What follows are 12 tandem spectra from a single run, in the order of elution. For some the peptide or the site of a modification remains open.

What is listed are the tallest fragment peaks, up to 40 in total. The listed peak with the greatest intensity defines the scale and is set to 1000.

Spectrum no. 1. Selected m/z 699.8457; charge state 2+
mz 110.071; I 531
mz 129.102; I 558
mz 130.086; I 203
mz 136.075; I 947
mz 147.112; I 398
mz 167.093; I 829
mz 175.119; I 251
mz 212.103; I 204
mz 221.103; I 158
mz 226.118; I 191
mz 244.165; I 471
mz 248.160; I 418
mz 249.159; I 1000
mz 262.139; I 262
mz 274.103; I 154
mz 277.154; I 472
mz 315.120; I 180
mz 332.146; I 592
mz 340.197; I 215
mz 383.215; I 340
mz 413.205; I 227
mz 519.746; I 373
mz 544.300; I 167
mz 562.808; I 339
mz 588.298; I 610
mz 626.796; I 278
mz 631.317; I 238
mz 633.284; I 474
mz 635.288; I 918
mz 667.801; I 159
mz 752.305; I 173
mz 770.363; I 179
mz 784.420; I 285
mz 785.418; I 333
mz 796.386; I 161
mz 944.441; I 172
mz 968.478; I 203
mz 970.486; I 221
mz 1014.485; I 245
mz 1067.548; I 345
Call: HH[Carbamidomethyl]VLHDQNVDK
P(correct): 70%
Runners-up: H[Carbamidomethyl]HVLHDQNVDK (5%)
The peaks do not settle the modification site.
Measured neutral mass: 1397.677 Da
Interpreted peaks (best match):
mz 110.071; I 531; label immonium H
mz 129.102; I 558; label y1-H2O
mz 130.086; I 203; label y1-NH3
mz 136.075; I 947; label ?
mz 147.112; I 398; label y1
mz 167.093; I 829; label ?
mz 175.119; I 251; label ?
mz 212.103; I 204; label ?
mz 221.103; I 158; label ?
mz 226.118; I 191; label ?
mz 244.165; I 471; label ?
mz 248.160; I 418; label ?
mz 249.159; I 1000; label ?
mz 262.139; I 262; label y2
mz 274.103; I 154; label ?
mz 277.154; I 472; label ?
mz 315.120; I 180; label ?
mz 332.146; I 592; label b2
mz 340.197; I 215; label ?
mz 383.215; I 340; label ?
mz 413.205; I 227; label b3-H2O
mz 519.746; I 373; label b8^2+
mz 544.300; I 167; label b4
mz 562.808; I 339; label ?
mz 588.298; I 610; label ?
mz 626.796; I 278; label b10^2+
mz 631.317; I 238; label y10^2+
mz 633.284; I 474; label ?
mz 635.288; I 918; label ?
mz 667.801; I 159; label ?
mz 752.305; I 173; label ?
mz 770.363; I 179; label ?
mz 784.420; I 285; label ?
mz 785.418; I 333; label ?
mz 796.386; I 161; label b6
mz 944.441; I 172; label ?
mz 968.478; I 203; label y8
mz 970.486; I 221; label ?
mz 1014.485; I 245; label ?
mz 1067.548; I 345; label y9

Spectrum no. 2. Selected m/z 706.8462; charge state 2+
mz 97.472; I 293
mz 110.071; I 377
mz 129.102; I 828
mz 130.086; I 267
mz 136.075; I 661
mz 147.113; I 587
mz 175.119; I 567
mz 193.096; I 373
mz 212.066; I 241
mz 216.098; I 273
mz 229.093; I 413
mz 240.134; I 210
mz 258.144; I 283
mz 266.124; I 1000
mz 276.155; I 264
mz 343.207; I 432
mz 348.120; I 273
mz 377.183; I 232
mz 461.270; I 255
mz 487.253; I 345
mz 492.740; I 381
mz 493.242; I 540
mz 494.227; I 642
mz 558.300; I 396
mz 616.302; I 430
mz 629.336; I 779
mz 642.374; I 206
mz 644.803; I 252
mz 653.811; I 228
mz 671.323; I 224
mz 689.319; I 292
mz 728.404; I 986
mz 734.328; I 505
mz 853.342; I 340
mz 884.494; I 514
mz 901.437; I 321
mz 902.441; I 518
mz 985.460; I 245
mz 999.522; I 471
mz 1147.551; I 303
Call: AH[Carbamidomethyl]SDGGDGVVSQVK
P(correct): 40%
Runners-up: -
Measured neutral mass: 1411.678 Da
Interpreted peaks:
mz 97.472; I 293; label ?
mz 110.071; I 377; label immonium H
mz 129.102; I 828; label y1-H2O
mz 130.086; I 267; label y1-NH3
mz 136.075; I 661; label ?
mz 147.113; I 587; label y1
mz 175.119; I 567; label ?
mz 193.096; I 373; label ?
mz 212.066; I 241; label ?
mz 216.098; I 273; label ?
mz 229.093; I 413; label ?
mz 240.134; I 210; label ?
mz 258.144; I 283; label ?
mz 266.124; I 1000; label b2
mz 276.155; I 264; label ?
mz 343.207; I 432; label ?
mz 348.120; I 273; label ?
mz 377.183; I 232; label ?
mz 461.270; I 255; label y4
mz 487.253; I 345; label ?
mz 492.740; I 381; label ?
mz 493.242; I 540; label ?
mz 494.227; I 642; label ?
mz 558.300; I 396; label ?
mz 616.302; I 430; label ?
mz 629.336; I 779; label ?
mz 642.374; I 206; label ?
mz 644.803; I 252; label ?
mz 653.811; I 228; label ?
mz 671.323; I 224; label y13^2+
mz 689.319; I 292; label ?
mz 728.404; I 986; label ?
mz 734.328; I 505; label ?
mz 853.342; I 340; label b9
mz 884.494; I 514; label ?
mz 901.437; I 321; label ?
mz 902.441; I 518; label ?
mz 985.460; I 245; label ?
mz 999.522; I 471; label ?
mz 1147.551; I 303; label y12

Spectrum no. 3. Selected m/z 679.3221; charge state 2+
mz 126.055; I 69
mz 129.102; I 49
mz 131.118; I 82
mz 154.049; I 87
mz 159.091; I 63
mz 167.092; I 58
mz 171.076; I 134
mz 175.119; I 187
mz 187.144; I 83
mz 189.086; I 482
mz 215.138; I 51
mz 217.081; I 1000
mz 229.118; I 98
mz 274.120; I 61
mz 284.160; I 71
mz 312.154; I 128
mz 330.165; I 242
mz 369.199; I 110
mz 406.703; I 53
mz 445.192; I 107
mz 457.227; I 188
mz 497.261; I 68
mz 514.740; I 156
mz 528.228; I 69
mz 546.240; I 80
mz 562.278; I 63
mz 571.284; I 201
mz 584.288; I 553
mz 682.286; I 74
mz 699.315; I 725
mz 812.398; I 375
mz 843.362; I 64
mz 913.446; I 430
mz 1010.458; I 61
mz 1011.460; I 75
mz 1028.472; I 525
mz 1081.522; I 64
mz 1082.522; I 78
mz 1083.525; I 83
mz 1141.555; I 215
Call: SELDTIDSQH[Carbamidomethyl]R
P(correct): 90%
Runners-up: -
Monoisotopic mass: 1356.6270 Da
Error: +2.0 ppm
Bonds covered: 9 of 10
Measured neutral mass: 1356.630 Da
Interpreted peaks:
mz 126.055; I 69; label ?
mz 129.102; I 49; label ?
mz 131.118; I 82; label ?
mz 154.049; I 87; label ?
mz 159.091; I 63; label ?
mz 167.092; I 58; label ?
mz 171.076; I 134; label ?
mz 175.119; I 187; label y1
mz 187.144; I 83; label int(TI-CO)
mz 189.086; I 482; label a2
mz 215.138; I 51; label int(TI)
mz 217.081; I 1000; label b2
mz 229.118; I 98; label int(LD)
mz 274.120; I 61; label ?
mz 284.160; I 71; label ?
mz 312.154; I 128; label b3-H2O
mz 330.165; I 242; label b3
mz 369.199; I 110; label y2
mz 406.703; I 53; label y6^2+
mz 445.192; I 107; label b4
mz 457.227; I 188; label y7^2+
mz 497.261; I 68; label y3
mz 514.740; I 156; label y8^2+
mz 528.228; I 69; label b5-H2O
mz 546.240; I 80; label b5
mz 562.278; I 63; label y9-H2O^2+
mz 571.284; I 201; label y9^2+
mz 584.288; I 553; label y4
mz 682.286; I 74; label y5-NH3
mz 699.315; I 725; label y5
mz 812.398; I 375; label y6
mz 843.362; I 64; label ?
mz 913.446; I 430; label y7
mz 1010.458; I 61; label y8-H2O
mz 1011.460; I 75; label y8-H2O M+1
mz 1028.472; I 525; label y8
mz 1081.522; I 64; label ?
mz 1082.522; I 78; label ?
mz 1083.525; I 83; label ?
mz 1141.555; I 215; label y9

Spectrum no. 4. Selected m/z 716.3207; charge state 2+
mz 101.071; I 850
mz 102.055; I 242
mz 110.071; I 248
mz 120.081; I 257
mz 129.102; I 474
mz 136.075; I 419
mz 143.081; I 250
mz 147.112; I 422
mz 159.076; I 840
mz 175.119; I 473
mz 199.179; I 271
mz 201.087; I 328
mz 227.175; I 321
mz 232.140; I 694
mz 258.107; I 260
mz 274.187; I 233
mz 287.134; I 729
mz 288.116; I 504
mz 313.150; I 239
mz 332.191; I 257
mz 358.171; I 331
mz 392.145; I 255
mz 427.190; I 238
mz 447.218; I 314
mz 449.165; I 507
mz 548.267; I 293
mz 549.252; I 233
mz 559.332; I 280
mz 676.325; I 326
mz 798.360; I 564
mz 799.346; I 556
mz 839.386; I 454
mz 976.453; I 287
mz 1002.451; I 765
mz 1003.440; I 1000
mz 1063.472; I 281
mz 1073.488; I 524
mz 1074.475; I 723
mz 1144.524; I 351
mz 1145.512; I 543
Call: TGQAAGFSYTDANK isolated at M+1
P(correct): 50%
Runners-up: TGQ[Deamidated]AAGFSYTDANK (15%)
Either deamidation, or the instrument picked a heavier isotope.
Measured neutral mass: 1430.627 Da (M+1 peak)
Interpreted peaks (best match):
mz 101.071; I 850; label immonium Q
mz 102.055; I 242; label ?
mz 110.071; I 248; label ?
mz 120.081; I 257; label immonium F
mz 129.102; I 474; label y1-H2O
mz 136.075; I 419; label immonium Y
mz 143.081; I 250; label ?
mz 147.112; I 422; label y1
mz 159.076; I 840; label b2
mz 175.119; I 473; label ?
mz 199.179; I 271; label ?
mz 201.087; I 328; label ?
mz 227.175; I 321; label ?
mz 232.140; I 694; label ?
mz 258.107; I 260; label ?
mz 274.187; I 233; label ?
mz 287.134; I 729; label b3
mz 288.116; I 504; label int(TDA)
mz 313.150; I 239; label ?
mz 332.191; I 257; label y3
mz 358.171; I 331; label b4
mz 392.145; I 255; label ?
mz 427.190; I 238; label ?
mz 447.218; I 314; label y4
mz 449.165; I 507; label ?
mz 548.267; I 293; label y5
mz 549.252; I 233; label ?
mz 559.332; I 280; label ?
mz 676.325; I 326; label ?
mz 798.360; I 564; label y7
mz 799.346; I 556; label ?
mz 839.386; I 454; label ?
mz 976.453; I 287; label ?
mz 1002.451; I 765; label y9
mz 1003.440; I 1000; label ?
mz 1063.472; I 281; label ?
mz 1073.488; I 524; label y10
mz 1074.475; I 723; label ?
mz 1144.524; I 351; label y11
mz 1145.512; I 543; label ?

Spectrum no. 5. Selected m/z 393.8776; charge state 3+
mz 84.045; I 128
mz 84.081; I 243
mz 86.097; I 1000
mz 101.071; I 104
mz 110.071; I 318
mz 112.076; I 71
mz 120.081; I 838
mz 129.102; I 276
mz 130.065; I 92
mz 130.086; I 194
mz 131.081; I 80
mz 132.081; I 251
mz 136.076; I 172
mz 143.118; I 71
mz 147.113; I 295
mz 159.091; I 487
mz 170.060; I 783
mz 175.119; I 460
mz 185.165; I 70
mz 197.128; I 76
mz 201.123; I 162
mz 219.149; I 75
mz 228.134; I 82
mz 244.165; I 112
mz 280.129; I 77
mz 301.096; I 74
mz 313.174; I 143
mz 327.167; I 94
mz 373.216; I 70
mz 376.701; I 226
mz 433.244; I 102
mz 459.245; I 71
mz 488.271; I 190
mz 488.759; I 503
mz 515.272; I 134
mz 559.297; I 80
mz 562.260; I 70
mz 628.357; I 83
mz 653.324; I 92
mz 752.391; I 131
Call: WQIVH[Carbamidomethyl]FHR
P(correct): 75%
Runners-up: -
Measured neutral mass: 1178.611 Da
Interpreted peaks:
mz 84.045; I 128; label immonium Q-NH3
mz 84.081; I 243; label ?
mz 86.097; I 1000; label immonium L/I
mz 101.071; I 104; label immonium Q
mz 110.071; I 318; label immonium H
mz 112.076; I 71; label ?
mz 120.081; I 838; label immonium F
mz 129.102; I 276; label ?
mz 130.065; I 92; label ?
mz 130.086; I 194; label ?
mz 131.081; I 80; label ?
mz 132.081; I 251; label ?
mz 136.076; I 172; label ?
mz 143.118; I 71; label ?
mz 147.113; I 295; label ?
mz 159.091; I 487; label immonium W
mz 170.060; I 783; label ?
mz 175.119; I 460; label y1
mz 185.165; I 70; label ?
mz 197.128; I 76; label ?
mz 201.123; I 162; label ?
mz 219.149; I 75; label ?
mz 228.134; I 82; label ?
mz 244.165; I 112; label ?
mz 280.129; I 77; label ?
mz 301.096; I 74; label ?
mz 313.174; I 143; label ?
mz 327.167; I 94; label y4^2+
mz 373.216; I 70; label ?
mz 376.701; I 226; label y5^2+
mz 433.244; I 102; label y6^2+
mz 459.245; I 71; label y3
mz 488.271; I 190; label ?
mz 488.759; I 503; label y7-NH3^2+
mz 515.272; I 134; label ?
mz 559.297; I 80; label ?
mz 562.260; I 70; label ?
mz 628.357; I 83; label ?
mz 653.324; I 92; label y4
mz 752.391; I 131; label y5

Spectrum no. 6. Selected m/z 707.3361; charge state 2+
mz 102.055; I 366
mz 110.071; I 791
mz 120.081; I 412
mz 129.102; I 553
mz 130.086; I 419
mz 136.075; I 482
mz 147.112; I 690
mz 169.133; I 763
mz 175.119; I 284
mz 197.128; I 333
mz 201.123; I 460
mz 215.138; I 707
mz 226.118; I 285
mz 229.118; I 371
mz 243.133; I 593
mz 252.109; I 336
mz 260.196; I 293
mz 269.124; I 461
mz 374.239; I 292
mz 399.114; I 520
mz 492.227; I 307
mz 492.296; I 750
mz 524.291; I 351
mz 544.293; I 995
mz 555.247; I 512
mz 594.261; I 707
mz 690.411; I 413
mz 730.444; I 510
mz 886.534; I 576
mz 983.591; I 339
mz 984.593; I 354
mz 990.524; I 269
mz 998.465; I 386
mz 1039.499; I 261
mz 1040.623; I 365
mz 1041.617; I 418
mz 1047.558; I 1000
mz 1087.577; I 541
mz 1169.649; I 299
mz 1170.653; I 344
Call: EWVTYEISEEK isolated at M+1
P(correct): 60%
Runners-up: -
Measured neutral mass: 1412.658 Da (M+1 peak)
Interpreted peaks:
mz 102.055; I 366; label a1
mz 110.071; I 791; label ?
mz 120.081; I 412; label ?
mz 129.102; I 553; label y1-H2O
mz 130.086; I 419; label y1-NH3
mz 136.075; I 482; label immonium Y
mz 147.112; I 690; label y1
mz 169.133; I 763; label ?
mz 175.119; I 284; label ?
mz 197.128; I 333; label ?
mz 201.123; I 460; label ?
mz 215.138; I 707; label ?
mz 226.118; I 285; label ?
mz 229.118; I 371; label ?
mz 243.133; I 593; label ?
mz 252.109; I 336; label ?
mz 260.196; I 293; label ?
mz 269.124; I 461; label ?
mz 374.239; I 292; label ?
mz 399.114; I 520; label ?
mz 492.227; I 307; label y4
mz 492.296; I 750; label ?
mz 524.291; I 351; label ?
mz 544.293; I 995; label ?
mz 555.247; I 512; label ?
mz 594.261; I 707; label ?
mz 690.411; I 413; label ?
mz 730.444; I 510; label ?
mz 886.534; I 576; label ?
mz 983.591; I 339; label ?
mz 984.593; I 354; label ?
mz 990.524; I 269; label ?
mz 998.465; I 386; label y8
mz 1039.499; I 261; label ?
mz 1040.623; I 365; label ?
mz 1041.617; I 418; label ?
mz 1047.558; I 1000; label ?
mz 1087.577; I 541; label ?
mz 1169.649; I 299; label ?
mz 1170.653; I 344; label ?

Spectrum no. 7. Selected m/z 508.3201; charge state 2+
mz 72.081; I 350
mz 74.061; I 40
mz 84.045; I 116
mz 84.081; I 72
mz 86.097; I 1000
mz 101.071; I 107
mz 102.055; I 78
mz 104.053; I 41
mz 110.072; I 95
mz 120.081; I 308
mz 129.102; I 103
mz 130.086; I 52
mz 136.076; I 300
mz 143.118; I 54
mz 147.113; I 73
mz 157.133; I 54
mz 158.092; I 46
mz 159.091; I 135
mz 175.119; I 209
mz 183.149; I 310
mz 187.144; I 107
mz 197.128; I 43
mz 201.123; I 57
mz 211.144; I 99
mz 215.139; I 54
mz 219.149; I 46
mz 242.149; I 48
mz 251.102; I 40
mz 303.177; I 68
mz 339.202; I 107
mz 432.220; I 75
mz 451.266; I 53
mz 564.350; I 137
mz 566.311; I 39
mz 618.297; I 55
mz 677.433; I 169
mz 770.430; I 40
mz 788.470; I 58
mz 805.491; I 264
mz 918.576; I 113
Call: PLQILYIR
P(correct): 99%
Runners-up: -
Monoisotopic mass: 1014.6226 Da
Error: +3.0 ppm
Bonds covered: 6 of 7
Measured neutral mass: 1014.626 Da
Interpreted peaks:
mz 72.081; I 350; label ?
mz 74.061; I 40; label ?
mz 84.045; I 116; label immonium Q-NH3
mz 84.081; I 72; label ?
mz 86.097; I 1000; label immonium L/I
mz 101.071; I 107; label immonium Q
mz 102.055; I 78; label ?
mz 104.053; I 41; label ?
mz 110.072; I 95; label ?
mz 120.081; I 308; label ?
mz 129.102; I 103; label ?
mz 130.086; I 52; label ?
mz 136.076; I 300; label immonium Y
mz 143.118; I 54; label ?
mz 147.113; I 73; label ?
mz 157.133; I 54; label ?
mz 158.092; I 46; label y1-NH3
mz 159.091; I 135; label ?
mz 175.119; I 209; label y1
mz 183.149; I 310; label a2
mz 187.144; I 107; label ?
mz 197.128; I 43; label ?
mz 201.123; I 57; label ?
mz 211.144; I 99; label b2
mz 215.139; I 54; label ?
mz 219.149; I 46; label ?
mz 242.149; I 48; label int(LQ)
mz 251.102; I 40; label ?
mz 303.177; I 68; label ?
mz 339.202; I 107; label b3
mz 432.220; I 75; label ?
mz 451.266; I 53; label y3
mz 564.350; I 137; label y4
mz 566.311; I 39; label ?
mz 618.297; I 55; label ?
mz 677.433; I 169; label y5
mz 770.430; I 40; label ?
mz 788.470; I 58; label y6-NH3
mz 805.491; I 264; label y6
mz 918.576; I 113; label y7

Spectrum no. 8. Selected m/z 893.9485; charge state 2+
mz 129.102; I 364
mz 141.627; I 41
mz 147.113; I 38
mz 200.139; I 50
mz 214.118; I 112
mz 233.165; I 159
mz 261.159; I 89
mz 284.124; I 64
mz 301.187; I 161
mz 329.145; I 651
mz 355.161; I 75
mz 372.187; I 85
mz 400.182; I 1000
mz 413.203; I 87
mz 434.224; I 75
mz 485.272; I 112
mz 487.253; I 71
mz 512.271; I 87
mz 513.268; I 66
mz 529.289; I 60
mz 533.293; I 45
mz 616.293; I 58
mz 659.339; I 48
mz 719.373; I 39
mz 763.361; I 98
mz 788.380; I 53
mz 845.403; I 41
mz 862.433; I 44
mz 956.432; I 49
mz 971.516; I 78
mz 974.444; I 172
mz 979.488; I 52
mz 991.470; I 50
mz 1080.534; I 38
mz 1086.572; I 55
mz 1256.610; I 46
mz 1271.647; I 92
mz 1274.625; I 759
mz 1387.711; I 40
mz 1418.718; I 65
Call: [Carbamidomethyl]-VGDAIPSVEVFEGEPGK
P(correct): 75%
Runners-up: -
Measured neutral mass: 1785.882 Da
Interpreted peaks:
mz 129.102; I 364; label a1
mz 141.627; I 41; label ?
mz 147.113; I 38; label y1
mz 200.139; I 50; label ?
mz 214.118; I 112; label b2
mz 233.165; I 159; label ?
mz 261.159; I 89; label ?
mz 284.124; I 64; label int(GEP)
mz 301.187; I 161; label y3
mz 329.145; I 651; label b3
mz 355.161; I 75; label ?
mz 372.187; I 85; label a4
mz 400.182; I 1000; label b4
mz 413.203; I 87; label y4-NH3
mz 434.224; I 75; label ?
mz 485.272; I 112; label a5
mz 487.253; I 71; label y5
mz 512.271; I 87; label int(PSVEV)
mz 513.268; I 66; label b5
mz 529.289; I 60; label ?
mz 533.293; I 45; label ?
mz 616.293; I 58; label y6
mz 659.339; I 48; label int(PSVEVF)
mz 719.373; I 39; label ?
mz 763.361; I 98; label y7
mz 788.380; I 53; label ?
mz 845.403; I 41; label y8-NH3
mz 862.433; I 44; label y8
mz 956.432; I 49; label ?
mz 971.516; I 78; label ?
mz 974.444; I 172; label y9-NH3
mz 979.488; I 52; label ?
mz 991.470; I 50; label y9
mz 1080.534; I 38; label ?
mz 1086.572; I 55; label ?
mz 1256.610; I 46; label y12-H2O
mz 1271.647; I 92; label ?
mz 1274.625; I 759; label y12
mz 1387.711; I 40; label y13
mz 1418.718; I 65; label ?

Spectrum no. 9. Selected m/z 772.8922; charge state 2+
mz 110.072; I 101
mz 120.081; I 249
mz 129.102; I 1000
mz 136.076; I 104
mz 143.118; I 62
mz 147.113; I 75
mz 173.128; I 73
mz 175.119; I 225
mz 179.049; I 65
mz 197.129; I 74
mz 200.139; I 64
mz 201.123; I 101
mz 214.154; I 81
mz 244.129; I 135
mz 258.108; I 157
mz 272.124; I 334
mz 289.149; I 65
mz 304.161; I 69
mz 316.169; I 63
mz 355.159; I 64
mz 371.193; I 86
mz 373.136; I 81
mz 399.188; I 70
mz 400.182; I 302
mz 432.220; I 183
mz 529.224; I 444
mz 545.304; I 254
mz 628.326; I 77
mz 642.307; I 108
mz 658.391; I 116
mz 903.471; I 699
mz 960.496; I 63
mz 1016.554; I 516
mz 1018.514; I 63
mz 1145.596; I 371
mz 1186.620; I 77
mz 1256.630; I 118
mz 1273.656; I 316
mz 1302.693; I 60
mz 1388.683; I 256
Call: [Carbamidomethyl]-VDQEIMNIIQER
P(correct): 90%
Runners-up: -
Monoisotopic mass: 1543.7664 Da
Error: +2.2 ppm
Bonds covered: 10 of 11
Measured neutral mass: 1543.770 Da
Interpreted peaks:
mz 110.072; I 101; label ?
mz 120.081; I 249; label ?
mz 129.102; I 1000; label a1
mz 136.076; I 104; label ?
mz 143.118; I 62; label ?
mz 147.113; I 75; label ?
mz 173.128; I 73; label ?
mz 175.119; I 225; label y1
mz 179.049; I 65; label ?
mz 197.129; I 74; label ?
mz 200.139; I 64; label ?
mz 201.123; I 101; label ?
mz 214.154; I 81; label ?
mz 244.129; I 135; label a2
mz 258.108; I 157; label int(QE)
mz 272.124; I 334; label b2
mz 289.149; I 65; label ?
mz 304.161; I 69; label y2
mz 316.169; I 63; label ?
mz 355.159; I 64; label ?
mz 371.193; I 86; label int(QEI)
mz 373.136; I 81; label int(DQE)
mz 399.188; I 70; label ?
mz 400.182; I 302; label b3
mz 432.220; I 183; label y3
mz 529.224; I 444; label b4
mz 545.304; I 254; label y4
mz 628.326; I 77; label y10-H2O^2+
mz 642.307; I 108; label b5
mz 658.391; I 116; label y5
mz 903.471; I 699; label y7
mz 960.496; I 63; label ?
mz 1016.554; I 516; label y8
mz 1018.514; I 63; label ?
mz 1145.596; I 371; label y9
mz 1186.620; I 77; label ?
mz 1256.630; I 118; label y10-NH3
mz 1273.656; I 316; label y10
mz 1302.693; I 60; label ?
mz 1388.683; I 256; label y11

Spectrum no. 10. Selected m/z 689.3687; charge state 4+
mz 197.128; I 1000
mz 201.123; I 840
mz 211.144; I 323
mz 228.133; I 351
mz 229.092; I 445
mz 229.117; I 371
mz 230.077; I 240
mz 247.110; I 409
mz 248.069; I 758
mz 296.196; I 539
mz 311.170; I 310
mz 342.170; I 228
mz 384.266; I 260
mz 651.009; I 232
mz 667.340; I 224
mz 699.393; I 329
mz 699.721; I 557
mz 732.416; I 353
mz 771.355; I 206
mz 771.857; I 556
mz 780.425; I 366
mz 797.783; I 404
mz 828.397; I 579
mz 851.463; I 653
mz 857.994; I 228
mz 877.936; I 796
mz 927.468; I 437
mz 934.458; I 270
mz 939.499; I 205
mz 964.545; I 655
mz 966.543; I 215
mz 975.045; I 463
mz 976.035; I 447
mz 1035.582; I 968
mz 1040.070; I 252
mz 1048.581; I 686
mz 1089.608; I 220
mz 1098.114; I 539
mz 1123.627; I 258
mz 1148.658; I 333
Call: SC[Carbamidomethyl]NPVVFSFYNYLRTHPLLIRR isolated at M+2
P(correct): 85%
Runners-up: SC[Carbamidomethyl]N[Deamidated]PVVFSFYNYLRTHPLLIRR isolated at M+1 (5%)
Either deamidation, or the instrument picked a heavier isotope.
Monoisotopic mass: 2751.4431 Da
Bonds covered: 7 of 21
Measured neutral mass: 2753.446 Da (M+2 peak)
Interpreted peaks (best match):
mz 197.128; I 1000; label ?
mz 201.123; I 840; label ?
mz 211.144; I 323; label ?
mz 228.133; I 351; label ?
mz 229.092; I 445; label ?
mz 229.117; I 371; label ?
mz 230.077; I 240; label ?
mz 247.110; I 409; label ?
mz 248.069; I 758; label b2
mz 296.196; I 539; label int(PVV)
mz 311.170; I 310; label int(NPV)
mz 342.170; I 228; label ?
mz 384.266; I 260; label y6^2+
mz 651.009; I 232; label ?
mz 667.340; I 224; label ?
mz 699.393; I 329; label y16^3+
mz 699.721; I 557; label ?
mz 732.416; I 353; label y17^3+
mz 771.355; I 206; label ?
mz 771.857; I 556; label ?
mz 780.425; I 366; label ?
mz 797.783; I 404; label y19^3+
mz 828.397; I 579; label ?
mz 851.463; I 653; label ?
mz 857.994; I 228; label y13^2+
mz 877.936; I 796; label ?
mz 927.468; I 437; label ?
mz 934.458; I 270; label ?
mz 939.499; I 205; label ?
mz 964.545; I 655; label ?
mz 966.543; I 215; label y15-NH3^2+
mz 975.045; I 463; label y15^2+
mz 976.035; I 447; label ?
mz 1035.582; I 968; label ?
mz 1040.070; I 252; label y16-NH3^2+
mz 1048.581; I 686; label y16^2+
mz 1089.608; I 220; label y17-NH3^2+
mz 1098.114; I 539; label y17^2+
mz 1123.627; I 258; label ?
mz 1148.658; I 333; label ?

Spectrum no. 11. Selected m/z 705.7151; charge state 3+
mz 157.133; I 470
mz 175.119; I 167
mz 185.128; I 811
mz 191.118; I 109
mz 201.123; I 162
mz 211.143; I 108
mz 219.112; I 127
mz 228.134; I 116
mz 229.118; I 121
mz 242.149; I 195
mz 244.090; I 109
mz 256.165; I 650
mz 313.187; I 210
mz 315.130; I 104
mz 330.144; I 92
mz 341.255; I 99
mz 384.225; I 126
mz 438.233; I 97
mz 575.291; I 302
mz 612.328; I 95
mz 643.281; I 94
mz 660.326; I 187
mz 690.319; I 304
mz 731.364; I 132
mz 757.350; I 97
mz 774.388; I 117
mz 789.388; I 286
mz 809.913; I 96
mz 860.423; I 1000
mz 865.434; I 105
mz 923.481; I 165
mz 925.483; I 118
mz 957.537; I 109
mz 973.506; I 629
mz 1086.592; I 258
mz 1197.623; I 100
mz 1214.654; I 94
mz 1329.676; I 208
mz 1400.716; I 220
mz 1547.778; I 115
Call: IAALQAFADQLIAVDH[Carbamidomethyl]YAK
P(correct): 30%
Runners-up: IAALQAFADQLIAVDHYAK[Carbamidomethyl] (20%)
The peaks do not settle the modification site.
Measured neutral mass: 2114.123 Da
Interpreted peaks (best match):
mz 157.133; I 470; label a2
mz 175.119; I 167; label ?
mz 185.128; I 811; label b2
mz 191.118; I 109; label int(AF-CO)
mz 201.123; I 162; label y2-NH3
mz 211.143; I 108; label ?
mz 219.112; I 127; label int(AF)
mz 228.134; I 116; label ?
mz 229.118; I 121; label ?
mz 242.149; I 195; label int(LQ)
mz 244.090; I 109; label int(DQ)
mz 256.165; I 650; label b3
mz 313.187; I 210; label int(ALQ)
mz 315.130; I 104; label int(ADQ)
mz 330.144; I 92; label ?
mz 341.255; I 99; label ?
mz 384.225; I 126; label int(AALQ)
mz 438.233; I 97; label ?
mz 575.291; I 302; label y4
mz 612.328; I 95; label ?
mz 643.281; I 94; label ?
mz 660.326; I 187; label ?
mz 690.319; I 304; label y5
mz 731.364; I 132; label ?
mz 757.350; I 97; label ?
mz 774.388; I 117; label y13^2+
mz 789.388; I 286; label y6
mz 809.913; I 96; label y14^2+
mz 860.423; I 1000; label y7
mz 865.434; I 105; label y15-NH3^2+
mz 923.481; I 165; label ?
mz 925.483; I 118; label ?
mz 957.537; I 109; label ?
mz 973.506; I 629; label y8
mz 1086.592; I 258; label y9
mz 1197.623; I 100; label y10-NH3
mz 1214.654; I 94; label y10
mz 1329.676; I 208; label y11
mz 1400.716; I 220; label y12
mz 1547.778; I 115; label y13

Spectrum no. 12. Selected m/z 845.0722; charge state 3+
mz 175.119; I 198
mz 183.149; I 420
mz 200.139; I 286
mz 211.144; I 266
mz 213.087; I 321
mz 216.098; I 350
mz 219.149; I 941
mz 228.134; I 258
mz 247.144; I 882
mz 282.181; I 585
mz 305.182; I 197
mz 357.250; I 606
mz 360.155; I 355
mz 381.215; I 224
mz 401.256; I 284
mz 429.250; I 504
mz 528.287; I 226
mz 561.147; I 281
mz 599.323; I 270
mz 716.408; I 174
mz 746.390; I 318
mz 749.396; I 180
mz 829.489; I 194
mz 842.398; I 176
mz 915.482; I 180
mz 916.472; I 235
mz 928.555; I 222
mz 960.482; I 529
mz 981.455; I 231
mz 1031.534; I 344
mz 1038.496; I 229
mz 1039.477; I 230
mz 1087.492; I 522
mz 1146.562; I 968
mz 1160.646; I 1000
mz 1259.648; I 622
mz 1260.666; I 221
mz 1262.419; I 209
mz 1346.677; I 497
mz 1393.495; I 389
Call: FVIPDFMSFTSH[Carbamidomethyl]IDELYESAK
P(correct): 25%
Runners-up: -
Measured neutral mass: 2532.195 Da
Interpreted peaks:
mz 175.119; I 198; label ?
mz 183.149; I 420; label ?
mz 200.139; I 286; label y2-H2O
mz 211.144; I 266; label ?
mz 213.087; I 321; label ?
mz 216.098; I 350; label ?
mz 219.149; I 941; label a2
mz 228.134; I 258; label ?
mz 247.144; I 882; label b2
mz 282.181; I 585; label ?
mz 305.182; I 197; label y3
mz 357.250; I 606; label ?
mz 360.155; I 355; label ?
mz 381.215; I 224; label ?
mz 401.256; I 284; label ?
mz 429.250; I 504; label ?
mz 528.287; I 226; label ?
mz 561.147; I 281; label ?
mz 599.323; I 270; label ?
mz 716.408; I 174; label ?
mz 746.390; I 318; label ?
mz 749.396; I 180; label ?
mz 829.489; I 194; label ?
mz 842.398; I 176; label y14^2+
mz 915.482; I 180; label ?
mz 916.472; I 235; label ?
mz 928.555; I 222; label ?
mz 960.482; I 529; label ?
mz 981.455; I 231; label y16^2+
mz 1031.534; I 344; label ?
mz 1038.496; I 229; label ?
mz 1039.477; I 230; label ?
mz 1087.492; I 522; label y18^2+
mz 1146.562; I 968; label ?
mz 1160.646; I 1000; label ?
mz 1259.648; I 622; label ?
mz 1260.666; I 221; label ?
mz 1262.419; I 209; label ?
mz 1346.677; I 497; label ?
mz 1393.495; I 389; label ?

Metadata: Source organism: Mus musculus. Sample conditions: genotype: wild type. Proteins were cut into peptides with trypsin. Instrument: Q Exactive Plus; fragmentation: HCD.